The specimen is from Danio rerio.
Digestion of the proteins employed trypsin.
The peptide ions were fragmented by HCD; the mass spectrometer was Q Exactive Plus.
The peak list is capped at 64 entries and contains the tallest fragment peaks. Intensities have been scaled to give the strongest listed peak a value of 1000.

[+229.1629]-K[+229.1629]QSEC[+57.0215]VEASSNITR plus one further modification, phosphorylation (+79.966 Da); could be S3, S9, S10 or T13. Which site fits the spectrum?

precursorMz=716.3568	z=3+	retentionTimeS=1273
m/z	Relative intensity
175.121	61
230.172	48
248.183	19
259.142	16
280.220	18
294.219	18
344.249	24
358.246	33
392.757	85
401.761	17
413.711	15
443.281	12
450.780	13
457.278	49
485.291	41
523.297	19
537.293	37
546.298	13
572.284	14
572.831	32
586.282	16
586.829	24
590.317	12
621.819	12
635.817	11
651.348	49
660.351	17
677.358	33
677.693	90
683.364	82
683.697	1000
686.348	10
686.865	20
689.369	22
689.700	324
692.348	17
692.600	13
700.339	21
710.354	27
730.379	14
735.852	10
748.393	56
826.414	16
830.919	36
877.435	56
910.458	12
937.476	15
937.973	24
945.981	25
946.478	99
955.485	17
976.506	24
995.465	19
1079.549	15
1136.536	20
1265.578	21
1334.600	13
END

The modification is located at S3, i.e. [+229.1629]-K[+229.1629]QS[+79.9663]EC[+57.0215]VEASSNITR. On the basis of y6 at 677.358, y7 at 748.393 and y8 at 877.435, the site that fits is S3, not S9. Judged by y6 at 677.358, y7 at 748.393 and y8 at 877.435, the fit is to S3 and not to S10. Looking at y6 at 677.358, y7 at 748.393 and y8 at 877.435, the match is with S3, not with T13.

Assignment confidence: 99%
Explained peaks: 175.12 [y1]; 230.17 [intact tag]; 259.14 [y2-NH3]; 294.22 [b1(2+)]; 358.25 [b2(2+)]; 392.76 [b3-H3PO4(2+)]; 457.28 [b4-H3PO4(2+)]; 537.29 [b5-H3PO4(2+)]; 586.28 [b5(2+)]; 586.83 [b6-H3PO4(2+)]; 635.82 [b6(2+)]; 651.35 [b7-H3PO4(2+)]; 677.36 [y6]; 683.70 [parent-H3PO4(3+)]; 686.87 [b8-H3PO4(2+)]; 700.34 [b7(2+)]; 710.35 [parent-H2O(3+)]; 730.38 [y7-H2O]; 735.85 [b8(2+)]; 748.39 [y7]; 830.92 [b11-H3PO4(2+)]; 877.44 [y8]; 976.51 [y9]; 1136.54 [y10]; 1265.58 [y11]; 1334.60 [y12-H3PO4]